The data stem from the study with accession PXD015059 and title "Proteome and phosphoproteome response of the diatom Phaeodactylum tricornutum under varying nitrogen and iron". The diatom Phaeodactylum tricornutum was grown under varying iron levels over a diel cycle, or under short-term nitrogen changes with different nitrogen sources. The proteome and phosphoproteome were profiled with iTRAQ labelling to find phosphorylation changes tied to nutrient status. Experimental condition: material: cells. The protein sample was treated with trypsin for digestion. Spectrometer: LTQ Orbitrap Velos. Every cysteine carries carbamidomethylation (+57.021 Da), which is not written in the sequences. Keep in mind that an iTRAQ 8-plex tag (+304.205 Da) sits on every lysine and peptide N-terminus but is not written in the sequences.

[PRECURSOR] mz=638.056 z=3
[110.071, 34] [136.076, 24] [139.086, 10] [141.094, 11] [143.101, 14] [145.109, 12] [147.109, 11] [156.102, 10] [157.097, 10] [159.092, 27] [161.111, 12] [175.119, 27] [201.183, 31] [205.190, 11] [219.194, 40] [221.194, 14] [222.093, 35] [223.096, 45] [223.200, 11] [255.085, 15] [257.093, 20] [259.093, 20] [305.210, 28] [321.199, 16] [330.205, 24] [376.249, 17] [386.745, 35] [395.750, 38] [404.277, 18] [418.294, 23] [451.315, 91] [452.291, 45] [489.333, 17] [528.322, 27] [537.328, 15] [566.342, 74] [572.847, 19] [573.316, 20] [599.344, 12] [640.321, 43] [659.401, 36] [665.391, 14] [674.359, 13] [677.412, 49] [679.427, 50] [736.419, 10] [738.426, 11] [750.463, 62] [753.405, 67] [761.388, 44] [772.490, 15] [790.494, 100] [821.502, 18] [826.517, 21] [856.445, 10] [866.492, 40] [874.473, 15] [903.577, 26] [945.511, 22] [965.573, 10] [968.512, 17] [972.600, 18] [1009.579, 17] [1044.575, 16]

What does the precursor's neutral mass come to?
1911.146 Da = 3 × (m/z − 1.00728).

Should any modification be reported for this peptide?
No, none.

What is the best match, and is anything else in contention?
{"ALSTLLSTAALDK": "99%"}

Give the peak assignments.
451.315 y1+, 566.342 y2+, 679.427 y3+, 750.463 y4+, 821.502 y5+, 1009.579 y7+, 376.249 b1+, 489.333 b2+, 677.412 b4+, 790.494 b5+, 903.577 b6+, 659.401 b4-H2O+, 772.490 b5-H2O+, 972.600 b7-H2O+, 305.210 cleaved tag

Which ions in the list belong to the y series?
y1, y2, y3, y4, y5 and y7.

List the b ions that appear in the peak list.
b1, b2, b4, b5 and b6.